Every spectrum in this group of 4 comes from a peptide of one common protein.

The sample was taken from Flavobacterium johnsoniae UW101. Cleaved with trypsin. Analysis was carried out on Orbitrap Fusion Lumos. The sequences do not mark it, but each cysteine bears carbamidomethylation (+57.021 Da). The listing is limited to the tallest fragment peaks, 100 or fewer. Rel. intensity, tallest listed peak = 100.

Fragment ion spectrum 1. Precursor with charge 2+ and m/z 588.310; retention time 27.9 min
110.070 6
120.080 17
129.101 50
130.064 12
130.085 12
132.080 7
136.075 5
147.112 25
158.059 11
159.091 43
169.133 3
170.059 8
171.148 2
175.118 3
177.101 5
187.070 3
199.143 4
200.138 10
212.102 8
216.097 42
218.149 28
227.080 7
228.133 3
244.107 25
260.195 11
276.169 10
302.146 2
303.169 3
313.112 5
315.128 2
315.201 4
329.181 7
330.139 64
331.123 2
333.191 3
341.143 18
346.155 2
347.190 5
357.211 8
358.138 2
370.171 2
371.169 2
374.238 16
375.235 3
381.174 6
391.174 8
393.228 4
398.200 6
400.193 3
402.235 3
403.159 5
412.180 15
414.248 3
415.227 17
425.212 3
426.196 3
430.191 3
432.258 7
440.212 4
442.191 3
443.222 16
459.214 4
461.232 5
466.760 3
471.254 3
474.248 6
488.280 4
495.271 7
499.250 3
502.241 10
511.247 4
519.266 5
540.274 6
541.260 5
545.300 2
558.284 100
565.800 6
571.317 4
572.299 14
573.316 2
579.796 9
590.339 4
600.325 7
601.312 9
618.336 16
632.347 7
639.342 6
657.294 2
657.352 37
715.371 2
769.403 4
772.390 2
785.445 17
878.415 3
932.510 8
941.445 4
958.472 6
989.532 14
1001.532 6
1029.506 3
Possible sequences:
* WGFKVPNEAK | 99%
Peak assignments:
120.08 immonium F
129.10 y1-H2O
130.09 y1-NH3
147.11 y1
159.09 immonium W
200.14 y2-H2O
212.10 int. PN
218.15 y2
244.11 b2
276.17 int. FK
315.13 int. NEA
329.18 y6++
333.19 int. GFK
341.14 int. PNE
347.19 y3
375.24 int. FKV
391.17 b3
393.23 y7++
412.18 int. PNEA
432.26 int. GFKV
440.21 int. VPNE
443.22 y4-H2O
461.23 y4
466.76 y8++
495.27 y9++
502.24 b4-NH3
519.27 b4
540.27 y5-H2O
541.26 y5-NH3
558.28 y5
579.80 p-NH3++
590.34 a5
600.33 b5-H2O
601.31 b5-NH3
618.34 b5
639.34 y6-H2O
657.35 y6
785.45 y7
932.51 y8
941.45 b8-NH3
958.47 b8
989.53 y9
1029.51 b9

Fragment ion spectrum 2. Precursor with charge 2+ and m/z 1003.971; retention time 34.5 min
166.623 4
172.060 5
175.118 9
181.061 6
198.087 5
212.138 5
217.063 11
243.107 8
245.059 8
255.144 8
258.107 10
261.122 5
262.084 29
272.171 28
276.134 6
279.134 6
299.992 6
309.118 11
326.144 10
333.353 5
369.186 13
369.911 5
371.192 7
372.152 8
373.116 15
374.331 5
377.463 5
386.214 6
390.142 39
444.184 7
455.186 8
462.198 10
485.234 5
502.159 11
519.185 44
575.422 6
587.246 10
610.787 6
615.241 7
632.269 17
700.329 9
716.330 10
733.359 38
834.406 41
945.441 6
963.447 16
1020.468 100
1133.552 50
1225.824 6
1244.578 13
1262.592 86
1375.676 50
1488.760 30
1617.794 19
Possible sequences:
* M(ox)NQELIEIGETPYSNPR | 99%
Peak assignments:
175.12 y1
198.09 b2-CH4SO
243.11 int. NQ
245.06 b2-NH3
255.14 y2-NH3
258.11 int. QE
261.12 int. PY
262.08 b2
272.17 y2
326.14 b3-CH4SO
369.19 y3-NH3
371.19 int. QEL
372.15 int. NQE
373.12 b3-NH3
386.21 y3
390.14 b3
455.19 b4-CH4SO
462.20 int. PYSN
485.23 int. NQEL
502.16 b4-NH3
519.19 b4
615.24 b5-NH3
632.27 b5
716.33 y6-NH3
733.36 y6
834.41 y7
945.44 y8-H2O
963.45 y8
1020.47 y9
1133.55 y10
1244.58 y11-H2O
1262.59 y11
1375.68 y12
1488.76 y13
1617.79 y14

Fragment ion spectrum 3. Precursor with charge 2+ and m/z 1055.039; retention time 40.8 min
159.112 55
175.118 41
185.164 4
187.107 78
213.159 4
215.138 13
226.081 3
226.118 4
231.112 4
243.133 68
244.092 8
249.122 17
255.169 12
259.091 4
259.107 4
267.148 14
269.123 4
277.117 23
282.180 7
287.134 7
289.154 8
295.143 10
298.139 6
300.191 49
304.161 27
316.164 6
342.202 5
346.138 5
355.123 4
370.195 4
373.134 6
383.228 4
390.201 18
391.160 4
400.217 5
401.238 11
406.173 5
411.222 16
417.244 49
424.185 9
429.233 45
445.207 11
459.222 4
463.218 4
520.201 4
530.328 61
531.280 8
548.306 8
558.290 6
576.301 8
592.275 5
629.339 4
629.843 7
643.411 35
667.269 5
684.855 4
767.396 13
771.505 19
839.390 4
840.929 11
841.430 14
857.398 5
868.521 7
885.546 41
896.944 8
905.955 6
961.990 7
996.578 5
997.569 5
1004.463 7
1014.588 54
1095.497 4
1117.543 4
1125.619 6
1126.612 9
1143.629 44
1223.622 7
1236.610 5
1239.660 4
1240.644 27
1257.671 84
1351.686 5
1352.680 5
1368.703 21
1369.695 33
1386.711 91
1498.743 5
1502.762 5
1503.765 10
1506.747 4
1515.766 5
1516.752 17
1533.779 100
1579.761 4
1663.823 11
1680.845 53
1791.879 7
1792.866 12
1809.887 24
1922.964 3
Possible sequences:
* SVIEFFENEENKIIIER | 99%
Peak assignments:
159.11 a2
175.12 y1
185.16 int. VI-CO
187.11 b2
213.16 int. VI
215.14 int. IE-CO
226.08 int. EN-H2O
243.13 int. IE
244.09 int. EN
249.12 int. EF-CO
259.09 int. EE
259.11 int. EF-H2O
267.15 int. FF-CO
277.12 int. EF
282.18 b3-H2O
287.13 y2-NH3
295.14 int. FF
300.19 b3
304.16 y2
342.20 int. VIE
355.12 int. ENE-H2O
373.13 int. ENE
390.20 int. IEF
391.16 int. FEN
400.22 y3-NH3
401.24 a4
406.17 int. EFF-H2O
411.22 b4-H2O
417.24 y3
424.19 int. EFF
429.23 b4
520.20 int. FENE
530.33 y4
548.31 a5
558.29 b5-H2O
576.30 b5
629.34 y10++
643.41 y5
684.86 y11-H2O++
767.40 y12++
771.51 y6
840.93 y13++
841.43 y13++ iso1
868.52 y7-NH3
885.55 y7
896.94 y14-NH3++
961.99 y15++
996.58 y8-H2O
997.57 y8-NH3
1014.59 y8
1095.50 b9
1125.62 y9-H2O
1126.61 y9-NH3
1143.63 y9
1239.66 y10-H2O
1240.64 y10-NH3
1257.67 y10
1368.70 y11-H2O
1369.70 y11-NH3
1386.71 y11
1515.77 y12-H2O
1516.75 y12-NH3
1533.78 y12
1579.76 b13
1663.82 y13-NH3
1680.85 y13
1791.88 y14-H2O
1792.87 y14-NH3
1809.89 y14
1922.96 y15

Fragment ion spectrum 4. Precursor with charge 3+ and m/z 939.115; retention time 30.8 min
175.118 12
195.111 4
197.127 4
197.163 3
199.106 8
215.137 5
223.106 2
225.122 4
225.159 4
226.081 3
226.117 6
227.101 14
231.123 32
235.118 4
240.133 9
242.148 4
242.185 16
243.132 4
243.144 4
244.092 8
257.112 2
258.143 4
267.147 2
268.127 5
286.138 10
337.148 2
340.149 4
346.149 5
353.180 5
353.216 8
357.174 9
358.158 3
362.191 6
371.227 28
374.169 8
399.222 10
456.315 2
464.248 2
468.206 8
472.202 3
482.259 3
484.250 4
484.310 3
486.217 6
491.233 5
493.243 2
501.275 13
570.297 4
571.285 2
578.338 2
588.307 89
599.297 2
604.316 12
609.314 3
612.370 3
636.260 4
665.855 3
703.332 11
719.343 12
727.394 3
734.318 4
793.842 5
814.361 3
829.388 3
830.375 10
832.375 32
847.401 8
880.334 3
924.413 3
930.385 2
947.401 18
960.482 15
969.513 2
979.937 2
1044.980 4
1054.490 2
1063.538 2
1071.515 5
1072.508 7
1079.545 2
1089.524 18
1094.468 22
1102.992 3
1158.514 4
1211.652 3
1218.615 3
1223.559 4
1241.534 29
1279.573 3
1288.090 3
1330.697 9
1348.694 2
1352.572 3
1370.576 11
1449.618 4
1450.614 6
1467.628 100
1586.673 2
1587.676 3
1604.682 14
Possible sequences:
* LKELQDLENKHPEFFDEDSPTQR | 99%
Peak assignments:
175.12 y1
199.11 int. PT
215.14 int. EL-CO
225.12 int. EL-H2O
225.16 b2-NH3
227.10 int. PE
235.12 int. HP
240.13 int. KE-H2O
242.15 int. LQ
242.19 b2
243.13 int. EL
243.14 int. NK
244.09 int. QD
258.14 int. KE
268.13 int. SPT-H2O
286.14 int. SPT
340.15 int. DLE-H2O
353.22 b3-H2O
357.17 int. LQD
358.16 int. DLE
371.23 b3
374.17 int. PEF
456.32 a4
472.20 int. DLEN
484.25 y4-NH3
484.31 b4
486.22 int. ELQD
501.28 y4
570.30 y5-H2O
571.29 y5-NH3
588.31 y5
612.37 b5
636.26 int. PEFFD
665.86 b11-H2O++
703.33 y6
727.39 b6
734.32 y12++
793.84 y13-H2O++
814.36 y7-H2O
832.38 y7
947.40 y8
969.51 b8
1044.98 y17++
1094.47 y9
1211.65 b10
1241.53 y10
1330.70 b11-H2O
1352.57 y11-H2O
1370.58 y11
1449.62 y12-H2O
1450.61 y12-NH3
1467.63 y12
1586.67 y13-H2O
1587.68 y13-H2O iso1
1604.68 y13

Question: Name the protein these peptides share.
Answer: DNA ligase (ligA, A5FE87).

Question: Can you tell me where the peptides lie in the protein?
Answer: LKELQDLENKHPEFFDEDSPTQR (38-60), MNQELIEIGETPYSNPR (181-197), WGFKVPNEAK (244-253), SVIEFFENEENKIIIER (554-570).

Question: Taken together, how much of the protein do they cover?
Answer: That is 67 of 668 residues, so 10%.